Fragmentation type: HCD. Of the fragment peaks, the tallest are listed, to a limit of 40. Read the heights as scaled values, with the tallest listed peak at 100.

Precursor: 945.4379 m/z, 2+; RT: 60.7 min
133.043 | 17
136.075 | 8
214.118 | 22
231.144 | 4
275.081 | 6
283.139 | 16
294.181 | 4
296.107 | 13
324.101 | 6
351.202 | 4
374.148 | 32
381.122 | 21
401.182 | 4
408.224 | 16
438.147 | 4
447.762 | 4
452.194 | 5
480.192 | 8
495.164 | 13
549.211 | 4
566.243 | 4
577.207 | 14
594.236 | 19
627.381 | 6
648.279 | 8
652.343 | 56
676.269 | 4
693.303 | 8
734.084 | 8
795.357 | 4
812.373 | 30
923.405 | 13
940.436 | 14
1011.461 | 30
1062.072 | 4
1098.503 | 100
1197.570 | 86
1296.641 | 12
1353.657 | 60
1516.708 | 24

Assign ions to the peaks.
133.043 immonium C(cam), 136.075 immonium Y, 214.118 b2, 275.081 internal NC[Carbamidomethyl], 294.181 y2, 296.107 internal C[Carbamidomethyl]Y-CO, 324.101 internal C[Carbamidomethyl]Y, 351.202 y3, 374.148 b3, 381.122 internal C[Carbamidomethyl]YG, 408.224 y4, 438.147 internal NC[Carbamidomethyl]Y, 480.192 internal C[Carbamidomethyl]YGV, 495.164 internal NC[Carbamidomethyl]YG, 577.207 b5-NH3, 594.236 b5, 652.343 y6, 676.269 b6-NH3, 693.303 b6, 795.357 y7-NH3, 812.373 y7, 923.405 y8-NH3, 940.436 y8, 1011.461 y9, 1098.503 y10, 1197.570 y11, 1296.641 y12, 1353.657 y13, 1516.708 y14

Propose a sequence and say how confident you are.
1. VNC[Carbamidomethyl]YGVVSAQC[Carbamidomethyl]PFGGFK	0.99

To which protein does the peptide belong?
Aldehyde dehydrogenase 1A1 (ALDH1A1, P00352), residues 454 to 470.

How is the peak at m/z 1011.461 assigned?
m/z 1011.461 corresponds to y9, i.e. the last 9 residues (AQCPFGGFK), charge 1+.